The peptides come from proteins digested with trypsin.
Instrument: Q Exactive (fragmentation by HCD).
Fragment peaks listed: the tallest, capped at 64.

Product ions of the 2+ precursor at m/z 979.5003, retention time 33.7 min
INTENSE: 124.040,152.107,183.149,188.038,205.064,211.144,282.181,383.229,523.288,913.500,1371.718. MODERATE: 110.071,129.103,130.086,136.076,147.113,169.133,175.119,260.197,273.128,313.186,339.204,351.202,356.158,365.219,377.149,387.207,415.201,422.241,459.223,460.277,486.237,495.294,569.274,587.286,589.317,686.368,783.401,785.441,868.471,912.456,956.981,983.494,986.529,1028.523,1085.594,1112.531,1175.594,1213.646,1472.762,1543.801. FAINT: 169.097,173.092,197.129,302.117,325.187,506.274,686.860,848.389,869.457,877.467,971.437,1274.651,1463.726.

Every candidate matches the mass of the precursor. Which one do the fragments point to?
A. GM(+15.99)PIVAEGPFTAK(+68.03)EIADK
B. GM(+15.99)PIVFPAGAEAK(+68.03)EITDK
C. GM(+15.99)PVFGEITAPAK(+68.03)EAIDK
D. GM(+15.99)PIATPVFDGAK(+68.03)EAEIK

The peptide is GM(+15.99)PIATPVFDGAK(+68.03)EAEIK (D). Per candidate, the matched b and y ions number 6 for A, 6 for B, 4 for C and 20 for D.

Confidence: 99%
Ions assigned:
- y1-H2O+, 129.103
- y1-NH3+, 130.086
- y1+, 147.113
- b2+, 205.064
- y2+, 260.197
- internal PIA, 282.181
- b3+, 302.117
- internal GAK(+68.03), 325.187
- b4-CH4SO+, 351.202
- internal PIAT, 383.229
- a4+, 387.207
- b4+, 415.201
- b5-CH4SO+, 422.241
- internal PVFD, 459.223
- y4+, 460.277
- b5+, 486.237
- b6-CH4SO+, 523.288
- b6-H2O+, 569.274
- b6+, 587.286
- y5+, 589.317
- y12++, 686.368
- b8+, 783.401
- y6+, 785.441
- y16-H2O++, 868.471
- y16++, 877.467
- b9-H2O+, 912.456
- y8+, 913.500
- y9+, 1028.523
- y10+, 1175.594
- y11+, 1274.651
- y12+, 1371.718
- y13+, 1472.762
- y14+, 1543.801